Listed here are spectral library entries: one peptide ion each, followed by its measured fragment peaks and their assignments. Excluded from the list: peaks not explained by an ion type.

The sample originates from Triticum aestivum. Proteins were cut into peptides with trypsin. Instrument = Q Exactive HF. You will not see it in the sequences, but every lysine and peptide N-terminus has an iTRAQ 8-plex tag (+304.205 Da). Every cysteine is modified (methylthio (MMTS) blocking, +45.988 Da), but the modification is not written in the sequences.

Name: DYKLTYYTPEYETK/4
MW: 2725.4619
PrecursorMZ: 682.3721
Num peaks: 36
102.055 73 E immonium
136.075 999 Y immonium
199.107 266 int. TP
227.102 387 int. PE
237.123 39 int. TY-CO
247.107 38 int. TY-H2O
265.118 147 int. TY
276.684 35 y2(2+)
293.113 105 int. EY
305.210 140 tag ion
328.150 39 int. TPE
390.165 87 int. PEY
420.237 192 b1
451.315 416 y1
508.301 266 b3(2+)
519.208 55 int. PEYE
526.780 46 y6-H2O(2+)
535.786 86 y6(2+)
552.363 581 y2
564.845 182 b4(2+)
583.299 40 b2
606.363 325 b5-H2O(2+)
615.368 264 b5(2+)
663.395 120 y3-H2O
687.893 125 b6-H2O(2+)
696.899 339 b6(2+)
778.431 256 b7(2+)
819.949 187 b8-H2O(2+)
826.458 60 y4-H2O
828.955 193 b8(2+)
844.467 239 y4
942.002 120 b10(2+)
955.494 51 y5-H2O
973.511 69 y5
1052.557 39 y6-H2O
1070.561 135 y6
Confidence: 99%